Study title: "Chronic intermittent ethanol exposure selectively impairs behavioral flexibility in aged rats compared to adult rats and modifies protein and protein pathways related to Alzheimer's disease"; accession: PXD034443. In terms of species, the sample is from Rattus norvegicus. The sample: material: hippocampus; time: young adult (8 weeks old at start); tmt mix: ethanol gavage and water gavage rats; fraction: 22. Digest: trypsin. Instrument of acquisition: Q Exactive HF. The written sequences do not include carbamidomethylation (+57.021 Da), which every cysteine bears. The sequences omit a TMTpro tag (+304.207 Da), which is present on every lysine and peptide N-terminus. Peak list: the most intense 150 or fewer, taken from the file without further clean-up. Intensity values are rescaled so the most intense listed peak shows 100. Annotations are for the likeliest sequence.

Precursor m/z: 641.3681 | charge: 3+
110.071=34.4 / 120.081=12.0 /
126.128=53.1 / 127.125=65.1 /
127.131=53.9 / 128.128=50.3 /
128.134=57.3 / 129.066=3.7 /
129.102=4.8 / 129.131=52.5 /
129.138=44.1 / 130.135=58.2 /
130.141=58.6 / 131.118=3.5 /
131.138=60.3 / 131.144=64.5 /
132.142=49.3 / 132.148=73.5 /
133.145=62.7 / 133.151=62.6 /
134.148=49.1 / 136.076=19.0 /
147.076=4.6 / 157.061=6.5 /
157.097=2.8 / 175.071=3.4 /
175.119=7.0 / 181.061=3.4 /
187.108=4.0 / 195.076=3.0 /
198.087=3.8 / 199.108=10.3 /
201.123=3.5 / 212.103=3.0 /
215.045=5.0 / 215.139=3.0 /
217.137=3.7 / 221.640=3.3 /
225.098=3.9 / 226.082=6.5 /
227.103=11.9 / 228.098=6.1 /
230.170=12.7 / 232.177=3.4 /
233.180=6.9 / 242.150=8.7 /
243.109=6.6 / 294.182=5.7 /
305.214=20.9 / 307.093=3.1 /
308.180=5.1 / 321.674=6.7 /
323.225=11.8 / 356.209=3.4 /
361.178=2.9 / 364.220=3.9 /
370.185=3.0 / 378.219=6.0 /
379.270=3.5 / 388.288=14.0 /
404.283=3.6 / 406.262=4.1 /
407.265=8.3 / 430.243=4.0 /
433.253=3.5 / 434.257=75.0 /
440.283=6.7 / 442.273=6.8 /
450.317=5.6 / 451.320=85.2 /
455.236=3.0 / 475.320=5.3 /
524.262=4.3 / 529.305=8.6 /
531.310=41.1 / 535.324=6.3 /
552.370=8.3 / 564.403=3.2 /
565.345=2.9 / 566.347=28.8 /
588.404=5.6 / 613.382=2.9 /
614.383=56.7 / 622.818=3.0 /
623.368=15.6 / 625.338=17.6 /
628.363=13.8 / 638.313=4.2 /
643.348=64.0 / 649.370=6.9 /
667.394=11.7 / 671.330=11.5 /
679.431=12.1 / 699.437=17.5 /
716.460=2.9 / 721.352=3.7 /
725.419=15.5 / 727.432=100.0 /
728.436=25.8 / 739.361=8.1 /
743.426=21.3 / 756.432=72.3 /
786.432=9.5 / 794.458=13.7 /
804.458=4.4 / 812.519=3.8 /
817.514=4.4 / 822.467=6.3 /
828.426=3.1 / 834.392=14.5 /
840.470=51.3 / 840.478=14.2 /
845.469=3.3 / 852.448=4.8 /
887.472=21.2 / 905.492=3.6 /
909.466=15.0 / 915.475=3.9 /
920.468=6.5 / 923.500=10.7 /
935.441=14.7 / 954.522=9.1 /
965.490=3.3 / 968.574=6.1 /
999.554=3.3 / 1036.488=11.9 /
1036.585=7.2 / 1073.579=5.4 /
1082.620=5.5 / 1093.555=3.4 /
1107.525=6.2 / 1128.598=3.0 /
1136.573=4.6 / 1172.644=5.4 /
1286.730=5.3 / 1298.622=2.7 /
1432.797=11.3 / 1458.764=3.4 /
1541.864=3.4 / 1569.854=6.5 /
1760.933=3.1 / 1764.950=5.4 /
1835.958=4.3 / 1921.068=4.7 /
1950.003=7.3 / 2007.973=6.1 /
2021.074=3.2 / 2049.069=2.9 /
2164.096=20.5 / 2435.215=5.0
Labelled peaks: 727.432 -> b4; 451.320 -> y1; 434.257 -> b1; 132.148 -> reporter ion; 127.125 -> reporter ion; 131.144 -> reporter ion; 133.145 -> reporter ion; 133.151 -> reporter ion; 131.138 -> reporter ion; 130.141 -> reporter ion; 130.135 -> reporter ion; 128.134 -> reporter ion; 614.383 -> y2; 127.131 -> reporter ion; 126.128 -> reporter ion; 129.131 -> reporter ion; 128.128 -> reporter ion; 132.142 -> reporter ion; 134.148 -> reporter ion; 129.138 -> reporter ion; 531.310 -> b2; 728.436 -> b4 13C; 743.426 -> y3; 305.214 -> whole tag; 136.076 -> imm Y; 699.437 -> a4; 725.419 -> y3-18; 840.478 -> y4; 628.363 -> b3; 954.522 -> y5; 407.265 -> int PPVI; 649.370 -> int PPVIQN; 535.324 -> int PPVIQ; 822.467 -> y4-18; 968.574 -> b6; 294.182 -> int PPV; 1082.620 -> b7; 406.262 -> a1
Plausible peptides:
1. EPPVIQNPEYK - 0.99
Modifications: only the fixed ones; Elemental formula: C76[13C]14H142N16[15N]4O25; Error: +1.0 ppm; Explained intensity: 62%; Cleavages seen: 9 of 10; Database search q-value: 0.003; Neutral mass: 1921.082 Da; Cleavage: one end was not made by the enzyme; Residues whose order the peaks leave open: I5-Q6